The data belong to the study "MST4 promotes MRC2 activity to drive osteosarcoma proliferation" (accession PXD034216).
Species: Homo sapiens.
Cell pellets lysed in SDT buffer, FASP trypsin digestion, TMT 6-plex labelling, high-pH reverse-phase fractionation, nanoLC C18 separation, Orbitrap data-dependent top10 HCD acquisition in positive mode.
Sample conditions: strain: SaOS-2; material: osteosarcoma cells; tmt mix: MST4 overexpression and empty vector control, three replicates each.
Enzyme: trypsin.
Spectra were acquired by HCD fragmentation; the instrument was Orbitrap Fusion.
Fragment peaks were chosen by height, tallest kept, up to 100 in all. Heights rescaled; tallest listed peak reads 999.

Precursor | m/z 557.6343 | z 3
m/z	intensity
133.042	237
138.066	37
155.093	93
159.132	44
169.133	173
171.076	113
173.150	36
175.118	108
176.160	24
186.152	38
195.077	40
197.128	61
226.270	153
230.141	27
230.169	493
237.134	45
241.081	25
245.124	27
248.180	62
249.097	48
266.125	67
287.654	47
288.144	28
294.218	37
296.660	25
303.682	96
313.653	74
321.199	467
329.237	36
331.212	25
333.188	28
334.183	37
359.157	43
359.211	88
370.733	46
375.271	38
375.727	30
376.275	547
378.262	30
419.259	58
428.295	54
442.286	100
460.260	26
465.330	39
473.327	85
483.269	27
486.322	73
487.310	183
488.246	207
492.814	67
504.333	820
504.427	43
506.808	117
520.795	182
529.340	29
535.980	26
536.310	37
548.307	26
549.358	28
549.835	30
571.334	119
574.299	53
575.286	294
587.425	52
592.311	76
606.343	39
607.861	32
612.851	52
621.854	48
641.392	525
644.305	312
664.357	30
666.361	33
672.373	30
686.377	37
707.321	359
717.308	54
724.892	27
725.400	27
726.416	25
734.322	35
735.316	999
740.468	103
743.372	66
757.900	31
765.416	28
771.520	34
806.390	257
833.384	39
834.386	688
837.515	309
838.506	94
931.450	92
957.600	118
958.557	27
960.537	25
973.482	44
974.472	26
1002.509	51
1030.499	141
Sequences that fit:
#1 (+229.16)-EESC(+57.02)VPVHQK(+229.16) - 99%
Modified residues: a TMT 6/10/11-plex tag on the N-terminus, carbamidomethylation on C4 and a TMT 6/10/11-plex tag on K10 | Formula: C66[13C]8H121N17[15N]2O22S | Theoretical neutral mass: 1669.8863 Da | Intensity explained: 62% | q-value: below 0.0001 | Source protein: A-kinase anchor protein 1, mitochondrial (AKAP1, Q92667) | Position in protein: 386-395 | Protein's organism: Homo sapiens | Precursor neutral mass: 1669.881 Da
Peaks accounted for:
- C(cam) immonium, 133.04
- int(VP-CO), 169.13
- int(VP), 197.13
- whole tag, 230.17
- int(VH), 237.13
- int(HQ), 266.13
- y3(2+), 321.20
- int(PVH), 334.18
- b1, 359.21
- y4(2+), 370.73
- y1, 376.28
- y5(2+), 419.26
- a2, 460.26
- y2-H2O, 486.32
- y2-NH3, 487.31
- y2, 504.33
- b3, 575.29
- y3, 641.39
- a4, 707.32
- b4-H2O, 717.31
- b4, 735.32
- a5, 806.39
- b5, 834.39
- y5, 837.52
- a7, 1002.51
- b7, 1030.50